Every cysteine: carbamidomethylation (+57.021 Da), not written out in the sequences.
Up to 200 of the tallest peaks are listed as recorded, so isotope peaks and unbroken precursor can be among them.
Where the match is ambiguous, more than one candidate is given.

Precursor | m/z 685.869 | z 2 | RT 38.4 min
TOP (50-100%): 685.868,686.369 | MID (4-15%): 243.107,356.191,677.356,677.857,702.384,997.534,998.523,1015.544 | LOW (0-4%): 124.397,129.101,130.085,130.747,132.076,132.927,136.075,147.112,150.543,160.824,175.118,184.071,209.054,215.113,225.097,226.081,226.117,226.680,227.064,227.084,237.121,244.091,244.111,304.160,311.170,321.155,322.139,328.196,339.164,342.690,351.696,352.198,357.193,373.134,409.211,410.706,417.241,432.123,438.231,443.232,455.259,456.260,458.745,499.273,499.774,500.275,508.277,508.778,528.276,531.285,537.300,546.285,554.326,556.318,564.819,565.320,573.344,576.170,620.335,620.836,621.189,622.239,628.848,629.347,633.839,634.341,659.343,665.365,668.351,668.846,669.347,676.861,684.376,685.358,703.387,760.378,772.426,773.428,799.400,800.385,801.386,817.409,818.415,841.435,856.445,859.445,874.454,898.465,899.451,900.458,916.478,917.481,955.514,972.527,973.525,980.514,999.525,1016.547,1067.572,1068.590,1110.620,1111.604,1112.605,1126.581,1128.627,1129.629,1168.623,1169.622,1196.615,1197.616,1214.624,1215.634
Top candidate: NQIVVDEIRER
Conf.: confident
Modifications: none; Theoretical neutral mass: 1369.7314 Da; Cleavages seen: 9 of 10; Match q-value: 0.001; Protein match: Myeloperoxidase (Mpo, P11247); Position in protein: 535-545; Species: Mus musculus
Labelled peaks:
precursor++: 685.868
precursor++ 13C: 686.369
b2: 243.107
precursor-NH3++: 677.356
b3: 356.191
precursor-NH3++ 13C: 677.857
y8-NH3: 998.523
y5: 702.384
y8: 1015.544
y8-H2O: 997.534
y7-NH3: 899.451
y5++: 351.696
y1: 175.118
y7: 916.478
b2-NH3: 226.081
y9-NH3: 1111.604
b4: 455.259
b10: 1196.615
y8 13C: 1016.547
y9++: 564.819
y6-NH3: 800.385
y4: 573.344
y6: 817.409
y9: 1128.627
y8-NH3 13C: 999.525
b10 13C: 1197.616
y9++ 13C: 565.320
y9-NH3 13C: 1112.605
y8++: 508.277
precursor-H2O++: 676.861
y7-NH3 13C: 900.458
y10++: 628.848
b3-NH3: 339.164
y5 13C: 703.387
a10: 1168.623
y7 13C: 917.481
y6 13C: 818.415
b3 13C: 357.193
y9 13C: 1129.629
b4-NH3: 438.231
y4-NH3: 556.318
y9-H2O: 1110.620
b9: 1067.572
y10-NH3++: 620.335
y7-H2O: 898.465
y8-H2O++: 499.273
a10 13C: 1169.622
y6-NH3 13C: 801.386
b2 13C: 244.111
y5-H2O++: 342.690
y2: 304.160
y5++ 13C: 352.198
b5: 554.326
y8++ 13C: 508.778
y6-H2O: 799.400
y8-H2O++ 13C2: 500.275
y7++: 458.745
a2: 215.113
y8-H2O++ 13C: 499.774
y3-NH3: 443.232
y6++: 409.211
y10-NH3++ 13C: 620.836
b4 13C: 456.260
a3: 328.196
b2-H2O: 225.097
y10++ 13C: 629.347
internal EIRE: 528.276
b5-NH3: 537.300

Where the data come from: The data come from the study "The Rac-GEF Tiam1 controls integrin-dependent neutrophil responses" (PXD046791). Sampled organism(s): Mus musculus. Experimental condition: material: neutrophils; treatment: fMLP; bait GST-Rac1-G15A; extract: GST-Rac1-G15A pull-down, high-pH reversed-phase fractions. Digested with trypsin. Peptides were fragmented with HCD and the spectra were recorded on Orbitrap Fusion Lumos.